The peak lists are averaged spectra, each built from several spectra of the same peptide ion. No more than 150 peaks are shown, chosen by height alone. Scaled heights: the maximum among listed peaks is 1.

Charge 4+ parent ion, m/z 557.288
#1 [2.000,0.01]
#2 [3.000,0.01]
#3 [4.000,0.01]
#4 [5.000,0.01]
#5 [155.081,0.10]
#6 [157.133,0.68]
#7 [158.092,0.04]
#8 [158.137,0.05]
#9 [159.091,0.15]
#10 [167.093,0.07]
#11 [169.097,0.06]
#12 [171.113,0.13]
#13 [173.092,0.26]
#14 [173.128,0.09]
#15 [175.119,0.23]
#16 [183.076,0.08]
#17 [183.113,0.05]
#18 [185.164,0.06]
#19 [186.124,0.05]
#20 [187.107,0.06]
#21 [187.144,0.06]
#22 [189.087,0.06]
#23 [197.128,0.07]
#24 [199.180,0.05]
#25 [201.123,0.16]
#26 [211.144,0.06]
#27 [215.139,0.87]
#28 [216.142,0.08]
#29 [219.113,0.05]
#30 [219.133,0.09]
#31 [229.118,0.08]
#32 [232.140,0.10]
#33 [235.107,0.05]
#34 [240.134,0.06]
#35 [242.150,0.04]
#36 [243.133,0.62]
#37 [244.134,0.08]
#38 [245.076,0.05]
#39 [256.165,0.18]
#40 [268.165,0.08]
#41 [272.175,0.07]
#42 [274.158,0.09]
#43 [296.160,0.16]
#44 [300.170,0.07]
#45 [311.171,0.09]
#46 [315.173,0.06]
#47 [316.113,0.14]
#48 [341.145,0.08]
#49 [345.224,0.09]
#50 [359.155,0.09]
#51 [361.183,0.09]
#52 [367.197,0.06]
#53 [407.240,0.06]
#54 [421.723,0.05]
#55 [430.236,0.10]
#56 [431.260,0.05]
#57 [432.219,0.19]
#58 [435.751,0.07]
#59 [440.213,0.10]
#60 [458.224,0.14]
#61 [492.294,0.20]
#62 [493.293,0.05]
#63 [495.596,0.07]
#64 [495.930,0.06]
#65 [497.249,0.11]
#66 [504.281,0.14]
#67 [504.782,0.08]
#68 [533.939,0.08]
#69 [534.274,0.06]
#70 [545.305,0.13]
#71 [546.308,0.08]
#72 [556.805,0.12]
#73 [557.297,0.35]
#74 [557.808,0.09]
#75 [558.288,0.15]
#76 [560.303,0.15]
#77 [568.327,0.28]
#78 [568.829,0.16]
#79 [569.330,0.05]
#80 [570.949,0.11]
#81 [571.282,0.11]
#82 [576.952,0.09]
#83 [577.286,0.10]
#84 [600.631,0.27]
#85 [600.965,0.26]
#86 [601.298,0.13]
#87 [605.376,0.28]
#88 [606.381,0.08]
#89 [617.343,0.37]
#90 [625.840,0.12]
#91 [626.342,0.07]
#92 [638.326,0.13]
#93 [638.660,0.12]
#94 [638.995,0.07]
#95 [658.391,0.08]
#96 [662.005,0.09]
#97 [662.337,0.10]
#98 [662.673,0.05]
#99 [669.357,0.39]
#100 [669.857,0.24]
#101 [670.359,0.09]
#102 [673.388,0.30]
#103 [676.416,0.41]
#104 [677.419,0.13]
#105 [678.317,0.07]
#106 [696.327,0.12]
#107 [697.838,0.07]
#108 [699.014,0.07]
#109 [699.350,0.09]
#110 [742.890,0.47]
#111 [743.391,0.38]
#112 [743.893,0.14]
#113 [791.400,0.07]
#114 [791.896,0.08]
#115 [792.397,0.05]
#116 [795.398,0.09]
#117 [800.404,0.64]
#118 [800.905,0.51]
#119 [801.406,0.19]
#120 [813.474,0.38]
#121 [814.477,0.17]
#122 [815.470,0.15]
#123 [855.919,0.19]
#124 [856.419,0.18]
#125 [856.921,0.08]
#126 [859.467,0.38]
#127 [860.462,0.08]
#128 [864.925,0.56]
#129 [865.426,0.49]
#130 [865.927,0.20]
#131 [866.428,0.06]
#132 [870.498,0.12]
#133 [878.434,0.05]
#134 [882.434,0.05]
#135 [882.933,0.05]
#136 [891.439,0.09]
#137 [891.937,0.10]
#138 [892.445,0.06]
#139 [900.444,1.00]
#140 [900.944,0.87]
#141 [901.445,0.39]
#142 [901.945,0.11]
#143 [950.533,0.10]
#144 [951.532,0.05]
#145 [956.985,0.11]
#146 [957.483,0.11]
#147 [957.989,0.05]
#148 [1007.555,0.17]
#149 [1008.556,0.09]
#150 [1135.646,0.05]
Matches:
- IEALAEDFSDKHHALFLGRG, probability 99%
Modified residues: none | Molecular formula: C100H152N28O30 | Calculated mass: 2225.1229 Da | Share of listed intensity explained: 58% | Bonds covered: 12 of 19 | Protein: Glutamine--fructose-6-phosphate aminotransferase [isomerizing] (glmS, P17169) | Order not fixed by the main ion series: I1-E2, H13-G18, R19-G20
Peak assignments: {"171.113": "int LG", "215.139": "a2+", "216.142": "a2+ M+1", "232.140": "y2+", "235.107": "int FS", "243.133": "b2+", "244.134": "b2+ M+1", "245.076": "int ED", "256.165": "int ALA", "296.160": "b3-H2O+", "316.113": "int AED", "431.260": "int LFLG", "435.751": "y8++", "495.596": "y13+++", "495.930": "y13+++ M+1", "504.281": "y9++", "504.782": "y9++ M+1", "533.939": "y14+++", "534.274": "y14+++ M+1", "568.327": "y10++", "568.829": "y10++ M+1", "569.330": "y10++ M+2", "576.952": "y15+++", "577.286": "y15+++ M+1", "600.631": "y16+++", "600.965": "y16+++ M+1", "601.298": "y16+++ M+2", "625.840": "y11++", "626.342": "y11++ M+1", "638.326": "y17+++", "638.660": "y17+++ M+1", "638.995": "y17+++ M+2", "662.005": "y18+++", "662.337": "y18+++ M+1", "662.673": "y18+++ M+2", "669.357": "y12++", "669.857": "y12++ M+1", "670.359": "y12++ M+2", "742.890": "y13++", "743.391": "y13++ M+1", "743.893": "y13++ M+2", "791.400": "y14-H2O++", "791.896": "y14-NH3++", "792.397": "y14-NH3++ M+1", "800.404": "y14++", "800.905": "y14++ M+1", "801.406": "y14++ M+2", "855.919": "y15-H2O++", "856.419": "y15-H2O++ M+1", "856.921": "y15-H2O++ M+2", "864.925": "y15++", "865.426": "y15++ M+1", "865.927": "y15++ M+2", "866.428": "y15++ M+3", "870.498": "y8+", "891.439": "y16-H2O++", "891.937": "y16-H2O++ M+1", "892.445": "y16-H2O++ M+2", "900.444": "y16++", "900.944": "y16++ M+1", "901.445": "y16++ M+2", "901.945": "y16++ M+3", "956.985": "y17++", "957.483": "y17++ M+1", "957.989": "y17++ M+2", "1007.555": "y9+", "1008.556": "y9+ M+1", "1135.646": "y10+"}

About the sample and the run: The specimen is from Escherichia coli. How were the ions fragmented? By HCD.